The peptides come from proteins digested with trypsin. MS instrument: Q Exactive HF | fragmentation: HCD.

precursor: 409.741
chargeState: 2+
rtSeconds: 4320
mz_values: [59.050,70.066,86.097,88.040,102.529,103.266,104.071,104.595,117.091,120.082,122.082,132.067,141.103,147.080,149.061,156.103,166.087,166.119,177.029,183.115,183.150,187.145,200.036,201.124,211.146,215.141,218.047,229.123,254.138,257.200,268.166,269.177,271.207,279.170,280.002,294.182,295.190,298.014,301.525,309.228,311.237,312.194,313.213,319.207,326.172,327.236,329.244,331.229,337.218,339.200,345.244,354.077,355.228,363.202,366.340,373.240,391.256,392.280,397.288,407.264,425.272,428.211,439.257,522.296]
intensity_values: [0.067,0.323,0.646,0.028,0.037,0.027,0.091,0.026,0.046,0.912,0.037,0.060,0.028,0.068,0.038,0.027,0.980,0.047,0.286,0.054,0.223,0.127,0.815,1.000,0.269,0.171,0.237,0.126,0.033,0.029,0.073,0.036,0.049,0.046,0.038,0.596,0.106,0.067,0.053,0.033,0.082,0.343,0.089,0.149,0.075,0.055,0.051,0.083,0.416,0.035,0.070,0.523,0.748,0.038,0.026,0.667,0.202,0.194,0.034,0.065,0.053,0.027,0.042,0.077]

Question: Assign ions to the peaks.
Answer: 166.087 y(1); 279.170 y(2); 229.123 b(2); 326.172 b(3); 439.257 b(4); 522.296 b(5)-H2O; 88.040 a(1); 201.124 a(2); 294.182 internal PLT-H2O; 312.194 internal PLT; 70.066 imm(P); 86.097 imm(L/I); 120.082 imm(F)

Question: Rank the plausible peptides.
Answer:
  DLPLTLF (probable, 90%)